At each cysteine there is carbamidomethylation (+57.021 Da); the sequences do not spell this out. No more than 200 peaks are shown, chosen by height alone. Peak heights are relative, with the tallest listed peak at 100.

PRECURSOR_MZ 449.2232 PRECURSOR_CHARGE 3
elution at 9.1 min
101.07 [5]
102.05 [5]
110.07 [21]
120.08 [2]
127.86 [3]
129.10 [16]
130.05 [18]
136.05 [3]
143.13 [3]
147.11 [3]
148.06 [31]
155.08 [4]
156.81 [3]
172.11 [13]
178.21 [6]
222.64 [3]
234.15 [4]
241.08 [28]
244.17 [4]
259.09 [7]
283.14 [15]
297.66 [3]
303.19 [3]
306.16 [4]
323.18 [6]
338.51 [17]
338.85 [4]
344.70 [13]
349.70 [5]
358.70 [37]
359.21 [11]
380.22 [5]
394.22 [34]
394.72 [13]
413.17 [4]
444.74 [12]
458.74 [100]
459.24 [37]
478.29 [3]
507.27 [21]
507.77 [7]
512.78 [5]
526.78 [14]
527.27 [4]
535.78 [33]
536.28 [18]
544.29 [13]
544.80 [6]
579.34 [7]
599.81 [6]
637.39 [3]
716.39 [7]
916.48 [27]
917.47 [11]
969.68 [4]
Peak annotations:
mz,ion
148.06,y1 +E
478.29,b4
579.34,b5 +T
716.39,b6 +H
358.70,b6++
394.22,b7++ +A
916.48,b8 +E
458.74,b8++
507.27,b9++ +P
535.78,b10++ +G
599.81,b11++ +Q
130.05,y1-H2O
259.09,y2-NH3
413.17,y4-NH3
349.70,b6-H2O++
526.78,b10-H2O++
155.08,int PG
283.14,int PGQ
101.07,imm. Q
102.05,imm. E
110.07,imm. H
359.21,b6++ M+1
394.72,b7++ M+1
459.24,b8++ M+1
507.77,b9++ M+1
527.27,b10-H2O++ M+1
536.28,b10++ M+1
917.47,b8 M+1
Candidate sequences: {"RHLATHAEPGQE": "very strong, 99%"}
Modifications: none; Molecular formula: C56H88N20O19; Intensity explained: 73%; Bond coverage: 8 of 11; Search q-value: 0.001; Observed mass: 1344.648 Da; Cleavage: one end was not made by the enzyme; Order taken from the database: R1-A4

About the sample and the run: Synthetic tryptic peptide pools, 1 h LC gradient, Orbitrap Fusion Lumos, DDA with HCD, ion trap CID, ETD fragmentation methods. Sample details: run type: standard; material: synthetic tryptic peptide pool. Ion dissociation was performed by HCD. The sample consists of synthetic peptides.